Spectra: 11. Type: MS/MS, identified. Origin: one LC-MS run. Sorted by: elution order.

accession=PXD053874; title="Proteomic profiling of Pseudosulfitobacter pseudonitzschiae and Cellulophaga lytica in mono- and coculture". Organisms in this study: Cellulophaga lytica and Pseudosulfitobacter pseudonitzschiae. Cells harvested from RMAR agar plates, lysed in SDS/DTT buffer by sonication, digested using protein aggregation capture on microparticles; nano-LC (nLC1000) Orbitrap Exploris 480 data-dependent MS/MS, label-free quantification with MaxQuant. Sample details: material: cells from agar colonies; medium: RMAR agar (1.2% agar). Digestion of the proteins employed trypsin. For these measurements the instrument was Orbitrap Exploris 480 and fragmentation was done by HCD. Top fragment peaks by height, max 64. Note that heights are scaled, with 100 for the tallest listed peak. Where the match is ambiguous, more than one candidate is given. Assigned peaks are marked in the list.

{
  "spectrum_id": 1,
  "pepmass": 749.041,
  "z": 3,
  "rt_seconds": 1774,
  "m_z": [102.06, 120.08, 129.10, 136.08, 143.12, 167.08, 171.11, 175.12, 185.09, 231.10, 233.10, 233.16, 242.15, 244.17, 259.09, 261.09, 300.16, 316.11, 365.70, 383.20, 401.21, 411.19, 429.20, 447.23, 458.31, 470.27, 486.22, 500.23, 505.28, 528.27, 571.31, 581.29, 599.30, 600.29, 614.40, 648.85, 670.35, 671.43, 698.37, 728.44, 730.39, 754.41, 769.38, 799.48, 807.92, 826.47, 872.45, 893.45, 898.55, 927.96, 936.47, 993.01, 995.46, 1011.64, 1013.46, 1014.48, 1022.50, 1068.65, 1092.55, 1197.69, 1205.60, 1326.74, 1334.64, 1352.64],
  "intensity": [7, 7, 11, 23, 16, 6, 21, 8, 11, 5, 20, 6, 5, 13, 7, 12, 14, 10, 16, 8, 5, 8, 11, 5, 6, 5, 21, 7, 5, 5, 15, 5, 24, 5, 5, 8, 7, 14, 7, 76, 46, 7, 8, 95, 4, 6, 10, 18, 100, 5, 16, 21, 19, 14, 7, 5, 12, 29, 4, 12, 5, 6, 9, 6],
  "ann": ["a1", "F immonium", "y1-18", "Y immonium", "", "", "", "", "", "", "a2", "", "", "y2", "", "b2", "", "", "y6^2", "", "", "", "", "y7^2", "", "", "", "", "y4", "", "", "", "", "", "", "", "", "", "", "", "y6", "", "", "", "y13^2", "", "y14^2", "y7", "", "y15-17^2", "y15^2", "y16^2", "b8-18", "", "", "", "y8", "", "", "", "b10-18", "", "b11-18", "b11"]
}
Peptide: EMLQERPEPLEYPQNFPK
Chance of being right: 99%
Intensity explained: 31%
Observed mass: 2244.101 Da
Residues whose order the peaks leave open: E1-M2, R6-L10, P13-Q14, N15-F16, P17-K18

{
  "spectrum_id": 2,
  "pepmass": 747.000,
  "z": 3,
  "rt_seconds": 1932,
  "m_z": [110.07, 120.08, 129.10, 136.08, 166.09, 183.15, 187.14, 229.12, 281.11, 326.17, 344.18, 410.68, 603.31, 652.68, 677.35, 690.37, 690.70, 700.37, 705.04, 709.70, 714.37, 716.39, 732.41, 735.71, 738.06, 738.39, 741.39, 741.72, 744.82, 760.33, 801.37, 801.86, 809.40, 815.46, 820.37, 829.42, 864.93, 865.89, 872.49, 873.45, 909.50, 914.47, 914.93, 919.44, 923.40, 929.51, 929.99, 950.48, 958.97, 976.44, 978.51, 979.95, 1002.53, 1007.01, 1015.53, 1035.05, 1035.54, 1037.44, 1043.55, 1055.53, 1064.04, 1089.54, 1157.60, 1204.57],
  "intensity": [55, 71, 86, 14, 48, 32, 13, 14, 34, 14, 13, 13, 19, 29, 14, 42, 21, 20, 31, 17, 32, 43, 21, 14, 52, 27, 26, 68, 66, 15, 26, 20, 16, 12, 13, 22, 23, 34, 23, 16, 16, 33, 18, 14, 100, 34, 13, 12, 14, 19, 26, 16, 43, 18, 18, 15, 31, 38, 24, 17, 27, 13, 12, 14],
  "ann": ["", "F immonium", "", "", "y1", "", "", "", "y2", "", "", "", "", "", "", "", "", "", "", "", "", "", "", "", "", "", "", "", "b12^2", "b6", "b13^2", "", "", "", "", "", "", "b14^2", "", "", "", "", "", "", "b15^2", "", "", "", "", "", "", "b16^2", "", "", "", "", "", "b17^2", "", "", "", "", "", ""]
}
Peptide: KEMQQDQRVDDDIEDLDF
Chance of being right: 90%
Intensity explained: 26%
Observed mass: 2237.978 Da
Residues whose order the peaks leave open: K1-D6, Q7-D12

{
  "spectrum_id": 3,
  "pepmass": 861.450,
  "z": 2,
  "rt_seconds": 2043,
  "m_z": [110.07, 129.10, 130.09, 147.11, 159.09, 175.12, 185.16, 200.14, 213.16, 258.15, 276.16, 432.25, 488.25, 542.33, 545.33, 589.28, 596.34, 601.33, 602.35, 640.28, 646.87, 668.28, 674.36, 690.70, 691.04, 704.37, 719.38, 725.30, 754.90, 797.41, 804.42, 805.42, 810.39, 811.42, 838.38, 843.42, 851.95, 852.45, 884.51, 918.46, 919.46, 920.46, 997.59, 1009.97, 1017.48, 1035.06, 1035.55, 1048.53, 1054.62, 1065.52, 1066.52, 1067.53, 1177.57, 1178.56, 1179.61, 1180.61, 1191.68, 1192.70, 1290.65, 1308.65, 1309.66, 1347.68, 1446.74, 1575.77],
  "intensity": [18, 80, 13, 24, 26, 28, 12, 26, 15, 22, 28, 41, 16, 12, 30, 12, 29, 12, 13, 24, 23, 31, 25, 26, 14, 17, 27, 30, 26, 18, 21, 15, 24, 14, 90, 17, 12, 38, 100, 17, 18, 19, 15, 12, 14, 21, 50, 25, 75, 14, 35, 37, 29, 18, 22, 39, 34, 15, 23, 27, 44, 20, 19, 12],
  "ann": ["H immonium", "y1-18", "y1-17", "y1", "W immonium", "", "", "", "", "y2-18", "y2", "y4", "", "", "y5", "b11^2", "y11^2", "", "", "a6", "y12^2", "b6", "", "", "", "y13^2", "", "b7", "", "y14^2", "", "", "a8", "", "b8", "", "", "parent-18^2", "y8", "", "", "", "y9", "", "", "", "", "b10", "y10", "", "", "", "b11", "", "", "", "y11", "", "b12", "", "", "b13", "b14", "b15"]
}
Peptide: AGWDTHGLPIELGVEK
Chance of being right: 99%
Intensity explained: 57%
Observed mass: 1720.885 Da
Residues whose order the peaks leave open: A1-G2, P9-I10

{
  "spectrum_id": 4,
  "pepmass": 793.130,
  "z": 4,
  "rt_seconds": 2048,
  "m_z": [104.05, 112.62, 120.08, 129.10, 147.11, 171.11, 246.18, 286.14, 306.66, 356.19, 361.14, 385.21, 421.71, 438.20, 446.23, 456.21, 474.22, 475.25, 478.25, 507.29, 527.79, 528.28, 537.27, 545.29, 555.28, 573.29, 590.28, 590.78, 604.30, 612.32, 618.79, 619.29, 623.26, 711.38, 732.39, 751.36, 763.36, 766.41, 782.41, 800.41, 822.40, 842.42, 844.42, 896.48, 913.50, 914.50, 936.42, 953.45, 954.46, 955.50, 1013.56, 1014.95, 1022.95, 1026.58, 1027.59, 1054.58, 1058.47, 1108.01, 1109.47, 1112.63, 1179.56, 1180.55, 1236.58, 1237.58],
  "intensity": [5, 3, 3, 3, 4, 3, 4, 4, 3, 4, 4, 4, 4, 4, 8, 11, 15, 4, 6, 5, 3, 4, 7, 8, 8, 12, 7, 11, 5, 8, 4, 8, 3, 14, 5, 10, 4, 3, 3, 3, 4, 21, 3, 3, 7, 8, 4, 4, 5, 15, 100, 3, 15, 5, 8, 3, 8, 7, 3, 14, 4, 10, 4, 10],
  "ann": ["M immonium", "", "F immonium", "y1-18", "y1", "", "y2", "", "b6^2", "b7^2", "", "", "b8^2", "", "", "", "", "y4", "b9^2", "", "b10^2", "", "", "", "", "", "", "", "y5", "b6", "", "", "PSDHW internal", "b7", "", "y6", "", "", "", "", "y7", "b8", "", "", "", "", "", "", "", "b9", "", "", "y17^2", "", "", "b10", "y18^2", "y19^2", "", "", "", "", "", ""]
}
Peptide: KSNPNAVMIVAPSDHWIEDENAFENDVK
Chance of being right: 90%
Intensity explained: 31%
Observed mass: 3168.491 Da
Residues whose order the peaks leave open: K1-A6, P12-N21, N25-D26
Likely co-fragmented peptide: VAADKDVTILIGPEGDFSSAEIK (3+, m/z 792.42): 171.11 (b2), 800.41 (b8), 913.50 (b9), 953.45 (y9), 1026.58 (b10), 1179.56 (y11), 1236.58 (y12)

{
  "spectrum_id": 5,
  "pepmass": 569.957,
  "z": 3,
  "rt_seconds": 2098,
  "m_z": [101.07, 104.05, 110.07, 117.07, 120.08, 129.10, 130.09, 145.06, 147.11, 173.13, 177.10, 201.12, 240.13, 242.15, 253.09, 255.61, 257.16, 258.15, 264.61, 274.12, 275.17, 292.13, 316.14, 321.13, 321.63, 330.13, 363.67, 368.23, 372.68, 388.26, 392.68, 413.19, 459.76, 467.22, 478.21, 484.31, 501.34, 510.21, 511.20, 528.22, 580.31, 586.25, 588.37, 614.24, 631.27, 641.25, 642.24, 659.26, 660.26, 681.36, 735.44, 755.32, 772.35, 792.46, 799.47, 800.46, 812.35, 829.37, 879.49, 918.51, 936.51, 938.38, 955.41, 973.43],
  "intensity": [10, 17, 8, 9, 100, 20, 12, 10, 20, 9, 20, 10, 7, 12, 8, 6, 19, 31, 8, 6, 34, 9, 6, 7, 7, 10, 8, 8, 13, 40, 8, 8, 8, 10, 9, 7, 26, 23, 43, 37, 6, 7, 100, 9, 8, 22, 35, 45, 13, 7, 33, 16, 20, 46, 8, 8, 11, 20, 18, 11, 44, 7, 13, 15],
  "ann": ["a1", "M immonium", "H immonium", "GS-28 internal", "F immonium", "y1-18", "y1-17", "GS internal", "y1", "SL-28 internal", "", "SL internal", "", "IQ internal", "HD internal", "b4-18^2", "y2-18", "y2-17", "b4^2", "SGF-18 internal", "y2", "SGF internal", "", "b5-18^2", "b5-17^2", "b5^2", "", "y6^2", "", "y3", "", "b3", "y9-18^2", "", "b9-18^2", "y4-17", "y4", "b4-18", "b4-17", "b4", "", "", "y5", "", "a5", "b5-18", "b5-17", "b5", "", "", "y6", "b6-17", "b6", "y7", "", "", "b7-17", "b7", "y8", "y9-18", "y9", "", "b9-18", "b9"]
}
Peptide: QFHDMLGSGFSLIQK
Chance of being right: 99%
Intensity explained: 88%
Observed mass: 1706.849 Da
Residues whose order the peaks leave open: Q1-H3

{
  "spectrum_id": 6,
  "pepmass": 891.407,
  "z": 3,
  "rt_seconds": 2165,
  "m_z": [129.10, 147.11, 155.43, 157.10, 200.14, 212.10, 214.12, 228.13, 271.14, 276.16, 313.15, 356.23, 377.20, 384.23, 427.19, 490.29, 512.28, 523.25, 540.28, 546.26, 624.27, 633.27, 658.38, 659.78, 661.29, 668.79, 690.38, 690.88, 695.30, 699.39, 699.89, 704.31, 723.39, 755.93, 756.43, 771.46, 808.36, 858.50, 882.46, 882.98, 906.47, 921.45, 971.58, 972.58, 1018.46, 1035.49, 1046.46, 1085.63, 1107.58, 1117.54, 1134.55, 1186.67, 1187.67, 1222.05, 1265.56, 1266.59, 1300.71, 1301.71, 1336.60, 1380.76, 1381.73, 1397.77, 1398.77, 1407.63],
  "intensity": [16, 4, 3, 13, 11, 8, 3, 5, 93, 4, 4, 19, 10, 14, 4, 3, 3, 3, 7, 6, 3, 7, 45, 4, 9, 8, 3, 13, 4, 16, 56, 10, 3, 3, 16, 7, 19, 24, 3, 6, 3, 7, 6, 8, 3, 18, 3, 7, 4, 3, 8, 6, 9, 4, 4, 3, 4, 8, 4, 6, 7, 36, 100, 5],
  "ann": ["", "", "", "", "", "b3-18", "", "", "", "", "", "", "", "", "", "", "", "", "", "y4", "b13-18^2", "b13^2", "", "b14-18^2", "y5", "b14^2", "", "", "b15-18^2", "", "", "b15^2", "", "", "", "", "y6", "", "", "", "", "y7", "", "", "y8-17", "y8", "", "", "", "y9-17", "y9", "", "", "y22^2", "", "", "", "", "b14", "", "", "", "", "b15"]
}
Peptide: ASAGGGTDERYEAAAMVNLFDNEQR
Chance of being right: 90%
Intensity explained: 17%
Observed mass: 2671.199 Da
Residues whose order the peaks leave open: A1-A3, G4-A13, N22-R25
Likely co-fragmented peptide: GVNLPNTNISLPALTEK (2+, m/z 891.00): 147.11 (y1), 157.10 (b2), 271.14 (b3), 276.16 (y2), 377.20 (y3), 384.23 (b4), 490.29 (y4), 658.38 (y6), 771.46 (y7), 858.50 (y8), 971.58 (y9), 1085.63 (y10), 1186.67 (y11), 1300.71 (y12)

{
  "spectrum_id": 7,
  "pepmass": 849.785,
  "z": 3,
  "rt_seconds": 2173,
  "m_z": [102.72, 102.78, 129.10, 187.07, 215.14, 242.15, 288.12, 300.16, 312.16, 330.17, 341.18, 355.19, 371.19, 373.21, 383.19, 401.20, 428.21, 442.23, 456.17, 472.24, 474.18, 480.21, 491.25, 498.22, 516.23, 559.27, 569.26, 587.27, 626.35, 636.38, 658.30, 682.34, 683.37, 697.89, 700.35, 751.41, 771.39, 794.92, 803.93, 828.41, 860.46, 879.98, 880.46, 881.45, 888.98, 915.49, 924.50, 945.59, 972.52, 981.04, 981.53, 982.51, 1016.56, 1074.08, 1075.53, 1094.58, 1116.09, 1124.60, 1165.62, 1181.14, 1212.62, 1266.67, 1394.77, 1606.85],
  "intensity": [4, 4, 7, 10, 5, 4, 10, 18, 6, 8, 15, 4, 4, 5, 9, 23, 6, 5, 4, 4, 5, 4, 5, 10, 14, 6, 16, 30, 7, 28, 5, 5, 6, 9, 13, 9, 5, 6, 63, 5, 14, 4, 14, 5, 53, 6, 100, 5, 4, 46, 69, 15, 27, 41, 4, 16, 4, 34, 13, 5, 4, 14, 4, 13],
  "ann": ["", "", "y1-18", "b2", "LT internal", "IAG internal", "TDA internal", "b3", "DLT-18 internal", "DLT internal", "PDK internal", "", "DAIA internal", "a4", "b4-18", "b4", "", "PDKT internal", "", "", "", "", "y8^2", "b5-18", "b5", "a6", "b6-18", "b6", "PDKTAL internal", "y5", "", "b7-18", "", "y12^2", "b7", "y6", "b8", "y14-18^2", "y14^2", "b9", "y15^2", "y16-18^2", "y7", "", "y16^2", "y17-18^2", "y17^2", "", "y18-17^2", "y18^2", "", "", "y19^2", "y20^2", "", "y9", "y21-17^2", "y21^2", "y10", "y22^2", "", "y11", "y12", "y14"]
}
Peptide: ADLTDAIAGLPDKTALTEDFRVSK
Chance of being right: 99%
Intensity explained: 84%
Observed mass: 2546.333 Da
Residues whose order the peaks leave open: A1-D2, P11-D12, F20-K24

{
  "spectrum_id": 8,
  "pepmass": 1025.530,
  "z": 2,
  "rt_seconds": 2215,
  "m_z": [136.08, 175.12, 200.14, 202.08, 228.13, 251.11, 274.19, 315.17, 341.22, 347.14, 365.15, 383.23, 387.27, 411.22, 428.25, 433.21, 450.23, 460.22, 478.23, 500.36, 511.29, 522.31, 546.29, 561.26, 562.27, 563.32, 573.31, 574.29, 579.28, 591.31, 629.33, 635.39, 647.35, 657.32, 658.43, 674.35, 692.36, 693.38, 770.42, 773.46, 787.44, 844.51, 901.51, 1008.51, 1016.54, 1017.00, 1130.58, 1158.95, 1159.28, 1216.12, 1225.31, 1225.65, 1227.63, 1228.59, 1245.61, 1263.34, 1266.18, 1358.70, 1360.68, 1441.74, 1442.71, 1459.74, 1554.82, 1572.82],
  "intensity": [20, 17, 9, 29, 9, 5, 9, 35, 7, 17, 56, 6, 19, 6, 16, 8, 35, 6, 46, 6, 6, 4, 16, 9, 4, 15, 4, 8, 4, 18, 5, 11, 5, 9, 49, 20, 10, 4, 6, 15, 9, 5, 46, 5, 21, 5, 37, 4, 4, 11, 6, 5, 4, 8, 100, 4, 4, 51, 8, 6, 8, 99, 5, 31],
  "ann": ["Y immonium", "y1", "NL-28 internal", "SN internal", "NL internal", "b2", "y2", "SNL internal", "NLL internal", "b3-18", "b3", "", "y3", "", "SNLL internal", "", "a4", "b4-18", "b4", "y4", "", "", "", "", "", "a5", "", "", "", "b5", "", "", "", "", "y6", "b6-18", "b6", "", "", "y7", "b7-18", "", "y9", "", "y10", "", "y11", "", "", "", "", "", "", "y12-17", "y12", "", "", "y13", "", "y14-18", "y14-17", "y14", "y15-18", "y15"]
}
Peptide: YSNLLTIDNDGADGTILVR
Chance of being right: 99%
Intensity explained: 83%
Observed mass: 2049.045 Da
Residues whose order the peaks leave open: Y1-S2, G11-A12, G14-T15

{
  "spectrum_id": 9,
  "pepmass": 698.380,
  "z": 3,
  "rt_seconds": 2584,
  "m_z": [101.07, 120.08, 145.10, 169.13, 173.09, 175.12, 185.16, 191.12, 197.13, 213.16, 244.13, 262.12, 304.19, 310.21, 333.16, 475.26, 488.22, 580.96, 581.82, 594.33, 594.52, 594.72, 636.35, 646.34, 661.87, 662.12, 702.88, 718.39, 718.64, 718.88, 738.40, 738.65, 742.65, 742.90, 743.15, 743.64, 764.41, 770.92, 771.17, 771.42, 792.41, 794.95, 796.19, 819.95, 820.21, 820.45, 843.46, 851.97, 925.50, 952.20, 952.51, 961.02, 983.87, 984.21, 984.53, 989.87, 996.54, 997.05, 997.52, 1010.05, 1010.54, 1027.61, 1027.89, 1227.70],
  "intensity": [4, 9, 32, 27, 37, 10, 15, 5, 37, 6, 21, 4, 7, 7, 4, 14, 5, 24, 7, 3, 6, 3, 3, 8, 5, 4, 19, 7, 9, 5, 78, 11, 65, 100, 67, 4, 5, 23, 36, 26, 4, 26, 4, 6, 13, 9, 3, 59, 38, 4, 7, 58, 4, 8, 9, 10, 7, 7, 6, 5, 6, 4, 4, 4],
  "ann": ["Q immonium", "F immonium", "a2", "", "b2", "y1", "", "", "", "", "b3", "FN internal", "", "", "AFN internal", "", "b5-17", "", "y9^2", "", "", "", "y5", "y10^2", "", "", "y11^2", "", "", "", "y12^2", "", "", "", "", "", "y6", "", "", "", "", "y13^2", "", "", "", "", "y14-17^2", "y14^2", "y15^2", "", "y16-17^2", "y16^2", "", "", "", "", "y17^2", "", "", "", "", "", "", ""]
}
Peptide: TAAFNIAIERLEQAYVQR
Chance of being right: 99%
Intensity explained: 42%
Observed mass: 2092.118 Da
Residues whose order the peaks leave open: R10-E12, A14-Q17

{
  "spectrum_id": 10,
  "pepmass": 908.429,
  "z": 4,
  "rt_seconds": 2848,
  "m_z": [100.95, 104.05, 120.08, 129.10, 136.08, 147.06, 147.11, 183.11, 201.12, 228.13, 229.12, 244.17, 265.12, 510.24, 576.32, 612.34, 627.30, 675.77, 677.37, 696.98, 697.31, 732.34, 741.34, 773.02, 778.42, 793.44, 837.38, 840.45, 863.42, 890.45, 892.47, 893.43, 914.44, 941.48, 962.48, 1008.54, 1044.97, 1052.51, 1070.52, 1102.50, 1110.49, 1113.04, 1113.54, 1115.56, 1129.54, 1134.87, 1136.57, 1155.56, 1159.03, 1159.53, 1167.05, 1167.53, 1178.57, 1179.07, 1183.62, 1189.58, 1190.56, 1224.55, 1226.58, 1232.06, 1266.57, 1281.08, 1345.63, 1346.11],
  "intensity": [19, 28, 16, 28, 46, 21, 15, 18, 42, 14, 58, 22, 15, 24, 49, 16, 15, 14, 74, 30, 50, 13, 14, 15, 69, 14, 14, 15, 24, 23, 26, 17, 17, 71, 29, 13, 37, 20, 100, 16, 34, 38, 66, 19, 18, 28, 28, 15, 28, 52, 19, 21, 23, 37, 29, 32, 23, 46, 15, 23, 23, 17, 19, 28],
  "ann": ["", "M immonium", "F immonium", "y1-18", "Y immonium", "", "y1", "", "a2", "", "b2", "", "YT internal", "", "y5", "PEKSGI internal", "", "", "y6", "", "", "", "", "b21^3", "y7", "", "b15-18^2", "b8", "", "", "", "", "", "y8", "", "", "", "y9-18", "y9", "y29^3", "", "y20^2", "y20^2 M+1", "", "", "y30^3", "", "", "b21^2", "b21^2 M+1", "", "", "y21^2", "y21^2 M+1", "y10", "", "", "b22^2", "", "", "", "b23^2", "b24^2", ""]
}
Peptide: LDPEKSGISC[+71.0371]C[+71.0371]MGDIGVHAFNMIEYTTGMQIK
Chance of being right: 90%
Observed mass: 3629.687 Da

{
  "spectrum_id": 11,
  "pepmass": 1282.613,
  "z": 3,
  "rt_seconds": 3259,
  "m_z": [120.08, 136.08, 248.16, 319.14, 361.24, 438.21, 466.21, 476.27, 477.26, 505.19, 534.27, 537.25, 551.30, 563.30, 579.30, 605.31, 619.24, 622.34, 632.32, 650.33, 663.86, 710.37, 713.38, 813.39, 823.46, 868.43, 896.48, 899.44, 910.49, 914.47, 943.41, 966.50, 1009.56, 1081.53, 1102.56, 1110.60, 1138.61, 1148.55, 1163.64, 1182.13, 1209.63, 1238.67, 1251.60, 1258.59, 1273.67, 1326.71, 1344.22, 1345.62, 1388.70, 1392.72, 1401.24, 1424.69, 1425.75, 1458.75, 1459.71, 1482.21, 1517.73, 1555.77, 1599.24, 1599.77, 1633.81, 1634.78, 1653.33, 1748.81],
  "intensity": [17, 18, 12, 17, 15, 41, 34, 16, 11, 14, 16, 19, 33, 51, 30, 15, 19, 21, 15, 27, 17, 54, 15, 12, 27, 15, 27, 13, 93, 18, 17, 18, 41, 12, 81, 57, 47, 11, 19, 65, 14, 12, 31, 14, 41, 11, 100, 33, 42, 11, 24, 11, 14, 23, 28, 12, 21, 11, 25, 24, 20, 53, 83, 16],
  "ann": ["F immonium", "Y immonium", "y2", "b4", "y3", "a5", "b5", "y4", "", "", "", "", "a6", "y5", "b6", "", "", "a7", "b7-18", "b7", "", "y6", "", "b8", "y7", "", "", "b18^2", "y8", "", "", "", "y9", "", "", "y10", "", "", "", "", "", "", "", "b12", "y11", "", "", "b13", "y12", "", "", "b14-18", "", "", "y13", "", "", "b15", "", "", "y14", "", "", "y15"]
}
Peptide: GFGGFIAYADKMSPLGNATAQDC[+71.0371]ADYTVSLFSDLTK
Chance of being right: 90%
Observed mass: 3844.817 Da